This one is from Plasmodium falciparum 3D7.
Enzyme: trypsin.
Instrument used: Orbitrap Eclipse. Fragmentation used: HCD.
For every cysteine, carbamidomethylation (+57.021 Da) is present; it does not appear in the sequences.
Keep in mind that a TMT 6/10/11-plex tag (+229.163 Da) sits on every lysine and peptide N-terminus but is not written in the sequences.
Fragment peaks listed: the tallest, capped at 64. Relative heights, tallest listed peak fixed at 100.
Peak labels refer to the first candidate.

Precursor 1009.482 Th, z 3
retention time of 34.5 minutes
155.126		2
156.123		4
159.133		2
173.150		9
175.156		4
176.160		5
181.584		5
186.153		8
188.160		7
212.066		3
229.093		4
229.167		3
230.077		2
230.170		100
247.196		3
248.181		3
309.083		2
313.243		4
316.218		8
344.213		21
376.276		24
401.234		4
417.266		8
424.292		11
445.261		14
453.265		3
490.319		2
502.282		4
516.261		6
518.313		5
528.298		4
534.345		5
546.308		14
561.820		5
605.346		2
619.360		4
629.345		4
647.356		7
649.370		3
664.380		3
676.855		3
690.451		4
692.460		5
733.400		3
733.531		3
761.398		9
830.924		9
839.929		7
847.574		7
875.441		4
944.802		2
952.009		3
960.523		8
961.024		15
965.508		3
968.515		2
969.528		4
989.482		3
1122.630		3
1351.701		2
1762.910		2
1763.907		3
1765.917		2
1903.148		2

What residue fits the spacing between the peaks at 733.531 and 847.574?
Spacing 114.043 -> asparagine (N), residue mass 114.043.

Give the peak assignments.
376.28	y1
733.53	y2
847.57	y3
424.29	y3^2
1122.63	y5
561.82	y5^2
1351.70	y7
344.21	b1
445.26	b2
546.31	b3
647.36	b4
761.40	b5
875.44	b6
989.48	b7
528.30	b3-H2O
629.35	b4-H2O
316.22	a1
417.27	a2
518.31	a3
619.36	a4
733.40	a5
230.17	cleaved tag

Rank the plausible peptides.
NTTTNNNNNDDDINDCDNKK
Confidence in the match: 99%

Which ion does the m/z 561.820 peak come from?
Assignment for m/z 561.820: y5^2, i.e. the last 5 residues (CDNKK), charge 2+.

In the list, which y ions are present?
y1, y2, y3, y5 and y7.

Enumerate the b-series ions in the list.
b1, b2, b3, b4, b5, b6 and b7.

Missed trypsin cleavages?
The missed-cleavage count is 1, with no cut after K19.